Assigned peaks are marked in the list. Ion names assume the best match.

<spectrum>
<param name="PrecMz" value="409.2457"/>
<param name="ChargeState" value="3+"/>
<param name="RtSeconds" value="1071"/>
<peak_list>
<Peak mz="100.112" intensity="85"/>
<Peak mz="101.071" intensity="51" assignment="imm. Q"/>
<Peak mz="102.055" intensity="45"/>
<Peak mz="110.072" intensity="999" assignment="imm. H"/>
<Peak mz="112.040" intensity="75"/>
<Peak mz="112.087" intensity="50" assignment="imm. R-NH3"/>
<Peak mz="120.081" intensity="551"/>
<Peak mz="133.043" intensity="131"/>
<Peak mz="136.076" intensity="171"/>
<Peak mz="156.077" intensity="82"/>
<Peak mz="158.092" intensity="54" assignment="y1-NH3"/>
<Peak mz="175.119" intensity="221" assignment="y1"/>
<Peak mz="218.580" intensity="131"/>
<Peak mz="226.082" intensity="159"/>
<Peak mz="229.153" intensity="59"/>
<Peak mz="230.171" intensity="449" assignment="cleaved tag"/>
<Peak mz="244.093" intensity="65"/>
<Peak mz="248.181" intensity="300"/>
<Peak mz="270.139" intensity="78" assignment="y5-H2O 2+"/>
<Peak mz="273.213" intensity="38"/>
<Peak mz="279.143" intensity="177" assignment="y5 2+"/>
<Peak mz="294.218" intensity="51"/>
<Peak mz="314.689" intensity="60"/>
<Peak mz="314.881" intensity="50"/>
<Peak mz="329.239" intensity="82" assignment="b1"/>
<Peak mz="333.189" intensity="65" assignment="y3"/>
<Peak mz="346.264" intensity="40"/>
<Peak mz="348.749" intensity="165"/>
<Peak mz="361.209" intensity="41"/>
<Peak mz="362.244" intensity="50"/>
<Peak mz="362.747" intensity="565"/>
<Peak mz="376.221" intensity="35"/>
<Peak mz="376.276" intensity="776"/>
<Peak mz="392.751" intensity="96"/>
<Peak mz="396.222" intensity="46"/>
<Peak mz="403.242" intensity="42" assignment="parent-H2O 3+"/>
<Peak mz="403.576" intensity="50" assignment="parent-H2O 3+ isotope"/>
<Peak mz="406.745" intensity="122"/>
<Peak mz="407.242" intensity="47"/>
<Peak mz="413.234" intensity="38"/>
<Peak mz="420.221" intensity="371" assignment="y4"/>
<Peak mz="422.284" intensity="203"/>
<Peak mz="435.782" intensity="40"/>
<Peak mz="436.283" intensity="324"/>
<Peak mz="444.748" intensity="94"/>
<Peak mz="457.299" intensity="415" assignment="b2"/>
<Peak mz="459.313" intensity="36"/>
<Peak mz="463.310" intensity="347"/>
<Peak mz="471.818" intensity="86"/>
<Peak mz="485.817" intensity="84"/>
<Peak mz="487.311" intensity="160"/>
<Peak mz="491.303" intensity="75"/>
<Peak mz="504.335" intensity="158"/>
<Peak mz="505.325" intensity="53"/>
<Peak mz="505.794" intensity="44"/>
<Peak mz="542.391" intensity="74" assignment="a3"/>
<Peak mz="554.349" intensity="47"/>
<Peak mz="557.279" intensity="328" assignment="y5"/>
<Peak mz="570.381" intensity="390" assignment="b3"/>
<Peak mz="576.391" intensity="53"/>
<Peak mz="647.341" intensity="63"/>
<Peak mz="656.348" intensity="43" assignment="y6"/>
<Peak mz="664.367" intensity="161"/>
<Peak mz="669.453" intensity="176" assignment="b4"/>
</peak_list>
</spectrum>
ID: (+229.16)-VQLVHSGTR - near certain
Modified residues: a TMT 6/10/11-plex tag on the N-terminus | Elemental formula: C50[13C]4H93N16[15N]O15 | Calculated mass: 1224.7142 Da | Error: +0.9 ppm | Backbone bonds with an ion: 7 of 8 | From protein: Serine/threonine-protein kinase SMG1 (Smg1, A0A8I6GK52) | Protein positions: 802-810 | Observed mass: 1224.715 Da | Residues whose order the peaks leave open: G7-T8

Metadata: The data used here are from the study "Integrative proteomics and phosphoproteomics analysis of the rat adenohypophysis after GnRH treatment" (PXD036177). The sample material stems from Rattus norvegicus. Experimental condition: material: adenohypophysis; multiplexed conditions: negative control and GnRH (gonadorelin) treated. Proteins were subjected to digestion with trypsin. MS instrument: Q Exactive HF | fragmentation: HCD.